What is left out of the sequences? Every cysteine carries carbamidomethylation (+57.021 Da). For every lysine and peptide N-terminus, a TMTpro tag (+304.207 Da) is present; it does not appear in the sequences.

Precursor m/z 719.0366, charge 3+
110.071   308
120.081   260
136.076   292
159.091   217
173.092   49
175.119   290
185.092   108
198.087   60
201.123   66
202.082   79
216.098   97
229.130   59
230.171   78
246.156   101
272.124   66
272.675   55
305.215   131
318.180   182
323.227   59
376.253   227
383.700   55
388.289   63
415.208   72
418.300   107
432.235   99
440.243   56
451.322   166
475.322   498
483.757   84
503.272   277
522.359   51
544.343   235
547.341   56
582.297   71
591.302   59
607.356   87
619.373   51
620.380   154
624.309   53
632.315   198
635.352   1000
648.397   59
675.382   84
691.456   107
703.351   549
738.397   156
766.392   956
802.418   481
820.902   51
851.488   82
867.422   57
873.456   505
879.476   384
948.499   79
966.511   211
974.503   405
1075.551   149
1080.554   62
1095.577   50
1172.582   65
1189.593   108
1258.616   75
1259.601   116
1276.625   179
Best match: AVCMLSNTTAVAEAWAR
How sure: confident, 99%
PTMs: only the fixed ones; Elemental formula: C86[13C]7H152N24[15N]2O28S2; Monoisotopic mass: 2154.0886 Da; Intensity explained: 73%; Bonds covered: 16 of 16; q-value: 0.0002; Source protein: Tubulin alpha-1C chain (TUBA1C, Q9BQE3); Residues: 374-390; Taxon: Homo sapiens; Observed mass: 2154.088 Da; Order taken from the database: none
Interpreted peaks: y1 175.119, y2 246.156, y3 432.235, y4 503.272, y5 632.315, y6 703.351, y7 802.418, y8 873.456, y9 974.503, y10 1075.551, y11 1189.593, y12 1276.625, b1 376.253, b2 475.322, b3 635.352, b4 766.392, b5 879.476, b6 966.511, b7 1080.554, y2-NH3 229.130, y3-NH3 415.208, y11-NH3 1172.582, y12-H2O 1258.616, y12-NH3 1259.601, b6-H2O 948.499, a3 607.356, a4 738.397, internal TA 173.092, internal NT-H2O 198.087, internal LS 201.123, internal SN 202.082, internal NT 216.098, internal AEA 272.124, immonium W 159.091, intact tag 305.215

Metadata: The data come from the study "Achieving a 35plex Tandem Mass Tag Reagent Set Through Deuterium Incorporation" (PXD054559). The material is from Homo sapiens. Recorded for this sample: material: cells. Proteolysis: trypsin. MS2 fragmentation method: HCD.